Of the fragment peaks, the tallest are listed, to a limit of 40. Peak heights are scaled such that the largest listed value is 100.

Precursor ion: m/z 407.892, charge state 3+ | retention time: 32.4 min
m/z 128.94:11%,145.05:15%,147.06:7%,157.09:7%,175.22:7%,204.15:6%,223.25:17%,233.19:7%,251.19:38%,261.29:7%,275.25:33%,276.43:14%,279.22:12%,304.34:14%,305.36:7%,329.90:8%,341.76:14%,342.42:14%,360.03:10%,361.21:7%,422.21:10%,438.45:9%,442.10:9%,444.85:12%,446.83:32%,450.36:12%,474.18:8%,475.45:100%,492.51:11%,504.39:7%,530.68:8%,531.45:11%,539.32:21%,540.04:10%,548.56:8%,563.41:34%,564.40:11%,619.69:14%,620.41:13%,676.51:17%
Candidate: GSQGPLPFYKK [secure, 99%]
Backbone bonds with an ion: 6 of 10
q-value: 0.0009
Measured neutral mass: 1220.654 Da
Order not shown by the fragments: G1-S2, P5-L6, P7-Y9
Peak identities: 147.06 -> y1 | 275.25 -> y2 | 341.76 -> y5++ | 446.83 -> y7++ | 475.45 -> y8++ | 539.32 -> y9++ | 360.03 -> y9+++ | 145.05 -> b2 | 474.18 -> b9++ | 438.45 -> y3 or y7-NH3++

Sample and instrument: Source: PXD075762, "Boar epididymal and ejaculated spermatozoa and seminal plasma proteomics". Organism: Sus scrofa domesticus. Sample details: strain: Pietrain; material: epididymal spermatozoa; health: mature fertile; fraction: gel band 14; extract: SDS extraction, SDS-PAGE in-gel tryptic digest. Enzymatic digestion was performed using trypsin. Mass spectrometer: LTQ Orbitrap Velos. Fragmentation method: CID. Fragment masses are of low resolution, good to about 0.5 m/z.